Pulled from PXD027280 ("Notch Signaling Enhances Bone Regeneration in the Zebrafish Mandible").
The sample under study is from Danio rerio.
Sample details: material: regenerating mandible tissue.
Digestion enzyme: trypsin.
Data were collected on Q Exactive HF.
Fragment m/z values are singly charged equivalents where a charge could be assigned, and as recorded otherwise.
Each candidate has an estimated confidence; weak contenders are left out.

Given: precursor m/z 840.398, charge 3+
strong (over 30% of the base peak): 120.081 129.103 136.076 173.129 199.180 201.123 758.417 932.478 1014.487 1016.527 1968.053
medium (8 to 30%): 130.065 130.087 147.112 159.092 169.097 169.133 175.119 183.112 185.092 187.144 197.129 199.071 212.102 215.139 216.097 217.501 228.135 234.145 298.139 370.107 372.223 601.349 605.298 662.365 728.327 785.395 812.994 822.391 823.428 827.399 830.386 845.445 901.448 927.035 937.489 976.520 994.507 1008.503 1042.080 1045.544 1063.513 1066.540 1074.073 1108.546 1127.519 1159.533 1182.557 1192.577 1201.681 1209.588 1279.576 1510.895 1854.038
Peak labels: y1 +K = 147.112, y2 +S = 234.145, y7 = 785.395, y8 +F = 932.478, y9 +M = 1063.513, y10 +E = 1192.577, y11 +S = 1279.576, b7 = 830.386, b10 +PAE = 1127.519, y1-H2O = 129.103, y1-NH3 = 130.087, b3-H2O++ = 185.092, int PAE = 298.139, imm. F = 120.081, imm. Y = 136.076
Candidates:
* KEEEVNTPAEISEMFSTISYSK | 0.90
Formula: C109H171N25O41S
Monoisotopic mass: 2518.1785 Da
Bonds covered: 9 of 21
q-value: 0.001
Protein's organism: Danio rerio
Residues the ladder does not order: K1-T7, P8-E10, S16-Y20